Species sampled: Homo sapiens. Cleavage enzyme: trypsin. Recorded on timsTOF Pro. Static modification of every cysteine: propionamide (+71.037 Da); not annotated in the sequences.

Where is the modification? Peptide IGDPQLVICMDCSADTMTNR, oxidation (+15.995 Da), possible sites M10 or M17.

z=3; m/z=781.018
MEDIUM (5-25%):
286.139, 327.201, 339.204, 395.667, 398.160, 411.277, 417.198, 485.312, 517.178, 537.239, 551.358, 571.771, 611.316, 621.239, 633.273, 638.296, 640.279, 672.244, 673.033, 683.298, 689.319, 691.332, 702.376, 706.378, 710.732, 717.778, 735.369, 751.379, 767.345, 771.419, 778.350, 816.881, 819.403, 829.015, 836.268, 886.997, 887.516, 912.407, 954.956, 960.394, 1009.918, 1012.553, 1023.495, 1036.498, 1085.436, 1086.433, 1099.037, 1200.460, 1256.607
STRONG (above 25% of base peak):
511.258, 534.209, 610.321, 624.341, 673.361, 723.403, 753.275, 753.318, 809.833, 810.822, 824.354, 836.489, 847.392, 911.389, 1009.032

Take y6 at 753.318, y7 at 824.354 and y8 at 911.389: this evidence fits M17 and not M10. Modification site M17, peptide IGDPQLVICMDCSADTM[+15.9949]TNR.

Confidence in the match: 0.99
Fragment annotation: 537.239: y4, 638.296: y5 +T, 753.318: y6 +D, 824.354: y7 +A, 911.389: y8 +S, 1085.436: y9 +C, 1200.460: y10 +D, 753.275: y12^2 +CM, 809.833: y13^2 +I, 286.139: b3 +IGD, 511.258: b5 +PQ, 624.341: b6 +L, 723.403: b7 +V, 836.489: b8 +I, 1256.607: b11 +CMD, 689.319: y6-64, 847.392: y8-64, 534.209: y9-18^2, 706.378: b7-17, 339.204: PQL internal, 551.358: PQLVI internal, 1086.433: y9 iso1